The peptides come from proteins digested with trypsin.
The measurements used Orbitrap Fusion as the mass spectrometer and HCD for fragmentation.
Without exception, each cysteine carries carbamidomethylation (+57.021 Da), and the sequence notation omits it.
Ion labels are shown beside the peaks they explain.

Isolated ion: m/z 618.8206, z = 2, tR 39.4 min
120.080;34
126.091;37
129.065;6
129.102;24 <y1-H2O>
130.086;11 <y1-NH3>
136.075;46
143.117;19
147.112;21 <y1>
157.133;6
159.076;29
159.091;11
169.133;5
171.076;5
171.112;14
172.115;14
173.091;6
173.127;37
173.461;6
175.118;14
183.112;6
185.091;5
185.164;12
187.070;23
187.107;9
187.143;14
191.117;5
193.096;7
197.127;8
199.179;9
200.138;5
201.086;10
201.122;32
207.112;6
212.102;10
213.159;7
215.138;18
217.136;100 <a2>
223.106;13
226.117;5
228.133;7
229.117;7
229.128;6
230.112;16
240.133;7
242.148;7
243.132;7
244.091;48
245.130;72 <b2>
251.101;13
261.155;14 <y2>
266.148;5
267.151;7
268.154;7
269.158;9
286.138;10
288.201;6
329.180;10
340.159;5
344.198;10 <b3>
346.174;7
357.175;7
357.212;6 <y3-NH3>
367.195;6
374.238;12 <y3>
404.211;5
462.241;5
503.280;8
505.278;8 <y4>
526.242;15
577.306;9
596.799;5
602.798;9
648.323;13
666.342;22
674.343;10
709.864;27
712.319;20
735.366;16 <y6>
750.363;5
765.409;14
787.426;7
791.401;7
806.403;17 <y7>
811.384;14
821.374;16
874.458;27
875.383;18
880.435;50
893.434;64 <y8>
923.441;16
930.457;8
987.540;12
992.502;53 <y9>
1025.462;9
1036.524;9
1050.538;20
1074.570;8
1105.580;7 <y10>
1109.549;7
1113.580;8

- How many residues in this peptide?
  11 residues.

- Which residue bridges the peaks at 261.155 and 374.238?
  The spacing comes out at 113.083. That corresponds to leucine or isoleucine (L/I), residue mass 113.084.

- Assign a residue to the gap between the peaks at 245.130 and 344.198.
  Gap 99.068: valine (V), residue mass 99.068.

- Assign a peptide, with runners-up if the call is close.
  - MLVSATEMINK | 99%

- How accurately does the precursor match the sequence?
  Computed m/z 618.8200, giving +1.0 ppm error.

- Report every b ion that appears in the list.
  b2 and b3.

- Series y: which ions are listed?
  y1, y2, y3, y4, y6, y7, y8, y9 and y10.

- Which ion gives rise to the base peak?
  The ion a2 gives the peak at m/z 217.136; it corresponds to the first 2 residues (ML), charge 1+, minus CO.